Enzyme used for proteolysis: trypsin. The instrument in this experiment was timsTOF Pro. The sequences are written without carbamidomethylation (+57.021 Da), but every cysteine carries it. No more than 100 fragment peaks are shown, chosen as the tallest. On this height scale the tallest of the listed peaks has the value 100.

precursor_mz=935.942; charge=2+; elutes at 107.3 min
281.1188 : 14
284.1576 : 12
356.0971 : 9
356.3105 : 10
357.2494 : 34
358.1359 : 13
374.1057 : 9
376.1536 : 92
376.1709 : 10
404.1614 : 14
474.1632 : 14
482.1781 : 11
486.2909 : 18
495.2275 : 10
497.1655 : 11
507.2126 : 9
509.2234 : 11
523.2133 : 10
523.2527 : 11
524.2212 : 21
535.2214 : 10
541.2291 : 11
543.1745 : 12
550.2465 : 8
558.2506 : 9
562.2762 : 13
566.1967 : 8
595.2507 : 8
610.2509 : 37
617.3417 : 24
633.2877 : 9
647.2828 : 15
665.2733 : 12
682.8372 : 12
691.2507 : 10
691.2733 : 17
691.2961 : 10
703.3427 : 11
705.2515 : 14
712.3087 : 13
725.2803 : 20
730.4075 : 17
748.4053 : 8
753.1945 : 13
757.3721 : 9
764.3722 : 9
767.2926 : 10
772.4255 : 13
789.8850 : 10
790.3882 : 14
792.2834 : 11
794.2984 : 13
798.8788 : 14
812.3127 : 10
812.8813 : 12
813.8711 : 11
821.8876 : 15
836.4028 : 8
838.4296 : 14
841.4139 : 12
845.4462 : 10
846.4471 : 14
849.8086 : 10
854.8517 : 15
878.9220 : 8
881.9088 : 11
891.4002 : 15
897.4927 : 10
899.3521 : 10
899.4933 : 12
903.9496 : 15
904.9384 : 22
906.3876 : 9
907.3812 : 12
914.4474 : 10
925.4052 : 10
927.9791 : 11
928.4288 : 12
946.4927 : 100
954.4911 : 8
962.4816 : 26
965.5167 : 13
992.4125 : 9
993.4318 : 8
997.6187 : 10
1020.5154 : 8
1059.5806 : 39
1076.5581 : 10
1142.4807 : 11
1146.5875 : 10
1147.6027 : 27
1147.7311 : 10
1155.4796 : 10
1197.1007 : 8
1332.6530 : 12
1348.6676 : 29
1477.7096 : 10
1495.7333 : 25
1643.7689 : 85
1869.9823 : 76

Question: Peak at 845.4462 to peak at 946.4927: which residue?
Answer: The match is threonine (T): gap 101.0465, residue mass 101.0477.

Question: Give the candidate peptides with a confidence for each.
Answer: DLM[Oxidation]FSDSITDLMELPK
Chance of being right: 0.99

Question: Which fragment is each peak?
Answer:
357.25 → y3
376.15 → b3
486.29 → y4
495.23 → int LM[Oxidation]FS
610.25 → b5
725.28 → b6
730.41 → y6
789.89 → y14-CH4SO^2+
790.39 → y14-CH4SO^2+ 13C
794.30 → b7-H2O
812.31 → b7
812.88 → y14-H2O^2+
821.89 → y14^2+
845.45 → y7
903.95 → prec-CH4SO^2+
907.38 → b8-H2O
925.41 → b8
946.49 → y8
1059.58 → y9
1348.67 → y12
1477.71 → y13-H2O
1495.73 → y13